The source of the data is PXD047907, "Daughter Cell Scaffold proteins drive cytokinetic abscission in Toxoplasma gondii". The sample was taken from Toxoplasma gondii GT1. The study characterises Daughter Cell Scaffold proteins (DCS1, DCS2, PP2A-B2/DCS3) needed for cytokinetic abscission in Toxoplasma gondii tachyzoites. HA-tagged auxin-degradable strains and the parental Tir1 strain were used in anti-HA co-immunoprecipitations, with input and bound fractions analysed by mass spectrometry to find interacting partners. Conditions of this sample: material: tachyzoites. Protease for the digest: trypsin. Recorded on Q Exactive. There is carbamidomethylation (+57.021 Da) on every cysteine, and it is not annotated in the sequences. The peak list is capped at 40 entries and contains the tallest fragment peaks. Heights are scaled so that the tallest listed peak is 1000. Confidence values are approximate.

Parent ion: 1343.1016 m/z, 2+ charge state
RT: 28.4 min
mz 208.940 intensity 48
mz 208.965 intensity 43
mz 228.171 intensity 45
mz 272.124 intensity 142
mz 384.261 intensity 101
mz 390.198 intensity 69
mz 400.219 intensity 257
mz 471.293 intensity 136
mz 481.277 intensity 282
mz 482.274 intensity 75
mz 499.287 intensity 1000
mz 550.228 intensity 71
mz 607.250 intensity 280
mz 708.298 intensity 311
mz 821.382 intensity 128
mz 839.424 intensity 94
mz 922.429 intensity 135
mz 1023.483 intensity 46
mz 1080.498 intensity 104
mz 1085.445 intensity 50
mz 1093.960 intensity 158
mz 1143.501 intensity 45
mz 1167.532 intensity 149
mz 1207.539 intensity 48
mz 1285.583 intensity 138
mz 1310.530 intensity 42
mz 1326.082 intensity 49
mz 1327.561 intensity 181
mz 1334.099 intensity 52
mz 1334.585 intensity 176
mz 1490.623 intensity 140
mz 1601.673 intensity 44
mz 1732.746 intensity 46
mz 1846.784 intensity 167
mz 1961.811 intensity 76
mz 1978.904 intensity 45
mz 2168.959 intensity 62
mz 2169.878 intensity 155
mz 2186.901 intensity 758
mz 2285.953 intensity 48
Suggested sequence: DGVKVPQDNNQYCSGTTLTGCNEK, probability 99%
PTMs: only the fixed ones
Theoretical neutral mass: 2684.1806 Da
Explained intensity: 92%
Backbone bonds with an ion: 17 of 23
Interpreted peaks: 390.198 = y3 | 550.228 = y4 | 607.250 = y5 | 708.298 = y6 | 821.382 = y7 | 922.429 = y8 | 1023.483 = y9 | 1080.498 = y10 | 1167.532 = y11 | 1327.561 = y12 | 1490.623 = y13 | 1846.784 = y16 | 1961.811 = y17 | 2186.901 = y19 | 1093.960 = y19 2+ | 1143.501 = y20 2+ | 1207.539 = y21 2+ | 1285.583 = y23 2+ | 272.124 = b3 | 400.219 = b4 | 499.287 = b5 | 839.424 = b8 | 1310.530 = y12-NH3 | 2169.878 = y19-NH3 | 1085.445 = y19-NH3 2+ | 481.277 = b5-H2O | 471.293 = a5 | 1334.099 = prec-H2O 2+ | 1334.585 = prec-NH3 2+ | 228.171 = VK internal | 384.261 = GVKV internal